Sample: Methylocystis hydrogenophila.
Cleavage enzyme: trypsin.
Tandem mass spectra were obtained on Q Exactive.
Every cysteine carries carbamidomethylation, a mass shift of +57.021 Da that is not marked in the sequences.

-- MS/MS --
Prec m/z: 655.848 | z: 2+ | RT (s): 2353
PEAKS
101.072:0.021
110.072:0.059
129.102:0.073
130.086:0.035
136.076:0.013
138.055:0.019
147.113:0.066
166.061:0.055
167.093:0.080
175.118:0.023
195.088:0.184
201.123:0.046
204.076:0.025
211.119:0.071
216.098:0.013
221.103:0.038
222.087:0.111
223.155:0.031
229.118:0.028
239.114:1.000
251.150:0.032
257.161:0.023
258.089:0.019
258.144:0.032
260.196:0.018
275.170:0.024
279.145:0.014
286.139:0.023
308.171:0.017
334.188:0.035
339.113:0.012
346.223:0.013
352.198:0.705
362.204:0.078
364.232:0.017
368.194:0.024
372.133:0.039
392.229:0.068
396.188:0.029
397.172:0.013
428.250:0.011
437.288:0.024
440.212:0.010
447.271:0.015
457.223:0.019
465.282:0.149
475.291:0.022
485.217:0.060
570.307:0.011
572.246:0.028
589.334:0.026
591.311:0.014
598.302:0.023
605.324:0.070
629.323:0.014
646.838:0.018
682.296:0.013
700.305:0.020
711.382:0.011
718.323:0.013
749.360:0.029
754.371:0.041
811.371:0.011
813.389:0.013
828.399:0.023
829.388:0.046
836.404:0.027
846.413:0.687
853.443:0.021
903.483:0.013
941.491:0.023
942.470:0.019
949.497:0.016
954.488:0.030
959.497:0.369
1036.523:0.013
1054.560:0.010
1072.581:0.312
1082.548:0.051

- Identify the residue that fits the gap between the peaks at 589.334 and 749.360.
  Difference 160.026, in line with cysteine (C) with carbamidomethylation (residue mass 160.031).

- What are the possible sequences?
  THILPCNLSQK 99%

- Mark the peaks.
  147.113 y1+
275.170 y2+
362.204 y3+
475.291 y4+
589.334 y5+
749.360 y6+
846.413 y7+
959.497 y8+
1072.581 y9+
605.324 y10++
239.114 b2+
352.198 b3+
465.282 b4+
836.404 b7+
949.497 b8+
1036.523 b9+
129.102 y1-H2O+
130.086 y1-NH3+
257.161 y2-H2O+
258.144 y2-NH3+
828.399 y7-H2O+
829.388 y7-NH3+
941.491 y8-H2O+
942.470 y8-NH3+
221.103 b2-H2O+
334.188 b3-H2O+
447.271 b4-H2O+
211.119 a2+
437.288 a4+
646.838 prec-H2O++
201.123 internal LS
216.098 internal SQ
223.155 internal HI-CO
251.150 internal HI
258.089 internal PC
364.232 internal HIL
372.133 internal PCN
485.217 internal LPCN
572.246 internal PCNLS
700.305 internal PCNLSQ
101.072 Imm-Q
110.072 Imm-H

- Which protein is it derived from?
  3-oxoacyl-[acyl-carrier-protein] reductase (fabG, A0ABX6EHI8, Methylocystis rosea), residues 54 to 64.

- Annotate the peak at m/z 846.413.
  Peak m/z 846.413 -> y7+: the last 7 residues (PCNLSQK), charge 1+.

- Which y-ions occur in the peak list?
  y1, y2, y3, y4, y5, y6, y7, y8, y9 and y10.